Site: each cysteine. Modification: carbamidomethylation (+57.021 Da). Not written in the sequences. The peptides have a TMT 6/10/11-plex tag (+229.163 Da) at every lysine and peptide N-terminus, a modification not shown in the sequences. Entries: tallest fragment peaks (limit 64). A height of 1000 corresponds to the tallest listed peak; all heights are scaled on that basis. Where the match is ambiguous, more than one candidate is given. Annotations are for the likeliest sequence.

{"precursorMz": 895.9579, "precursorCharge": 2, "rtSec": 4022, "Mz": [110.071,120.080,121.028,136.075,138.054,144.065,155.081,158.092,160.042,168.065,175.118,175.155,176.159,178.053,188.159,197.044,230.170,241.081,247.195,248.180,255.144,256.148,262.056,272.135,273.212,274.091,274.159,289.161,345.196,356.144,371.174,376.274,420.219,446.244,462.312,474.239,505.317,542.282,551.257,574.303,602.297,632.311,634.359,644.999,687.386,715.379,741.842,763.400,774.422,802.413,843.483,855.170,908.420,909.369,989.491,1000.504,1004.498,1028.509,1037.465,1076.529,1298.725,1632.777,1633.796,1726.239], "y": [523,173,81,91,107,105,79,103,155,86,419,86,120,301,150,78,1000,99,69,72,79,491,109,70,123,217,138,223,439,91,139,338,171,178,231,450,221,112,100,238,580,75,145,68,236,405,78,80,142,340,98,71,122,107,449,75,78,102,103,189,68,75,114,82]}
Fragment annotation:
376.27,y1
505.32,y2
634.36,y3
763.40,y4
989.49,y6
1076.53,y7
345.20,b1
474.24,b2
602.30,b3
715.38,b4
802.41,b5
1028.51,b7
446.24,a2
574.30,a3
687.39,a4
774.42,a5
356.14,int. PEE
230.17,whole tag
Candidate peptides:
#1 DEQLSPEEEEK: near certain
Mass error: +1.4 ppm | Cleavages seen: 9 of 10 | Protein match: Fos-related antigen 2 (FOSL2, P15408) | Species: Homo sapiens

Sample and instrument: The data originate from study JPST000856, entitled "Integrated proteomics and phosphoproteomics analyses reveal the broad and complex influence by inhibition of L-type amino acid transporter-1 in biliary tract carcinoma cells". Source species: Homo sapiens. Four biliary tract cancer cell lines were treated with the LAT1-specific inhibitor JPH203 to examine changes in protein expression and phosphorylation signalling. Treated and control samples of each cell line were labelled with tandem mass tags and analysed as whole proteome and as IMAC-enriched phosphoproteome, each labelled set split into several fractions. The sample: strain: KKU-100; material: biliary tract cancer cells; extract: whole proteome. The protease here was trypsin. Acquisition was done on Q Exactive.